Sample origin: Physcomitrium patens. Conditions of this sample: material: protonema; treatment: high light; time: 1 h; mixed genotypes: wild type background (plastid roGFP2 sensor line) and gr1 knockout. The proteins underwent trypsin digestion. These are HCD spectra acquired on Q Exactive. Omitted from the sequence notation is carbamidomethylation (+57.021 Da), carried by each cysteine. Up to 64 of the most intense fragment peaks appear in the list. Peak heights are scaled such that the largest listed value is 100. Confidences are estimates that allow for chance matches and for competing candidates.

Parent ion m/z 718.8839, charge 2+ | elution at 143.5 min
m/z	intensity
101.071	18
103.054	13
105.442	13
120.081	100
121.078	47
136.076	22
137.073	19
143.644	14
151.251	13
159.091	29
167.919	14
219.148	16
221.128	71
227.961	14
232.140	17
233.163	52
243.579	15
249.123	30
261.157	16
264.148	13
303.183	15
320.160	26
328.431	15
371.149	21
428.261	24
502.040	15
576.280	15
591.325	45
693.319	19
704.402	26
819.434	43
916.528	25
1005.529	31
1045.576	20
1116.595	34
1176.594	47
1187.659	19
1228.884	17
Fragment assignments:
120.081  imm. F
136.076  imm. Y
232.140  y2
233.163  a2
261.157  b2
428.261  y4
591.325  y5
704.402  y6
819.434  y7
1005.529  y9
1176.594  y11
What it could be:
1) FLGNSVDIYPVGR, probability 99%
Modified residues: none | Molecular formula: C66H101N17O19 | Share of listed intensity explained: 42% | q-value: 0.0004 | Source protein: Oxysterol-binding protein (LOC112294598, A9T0Z3) | Location: 194-206 | Organism: Physcomitrium patens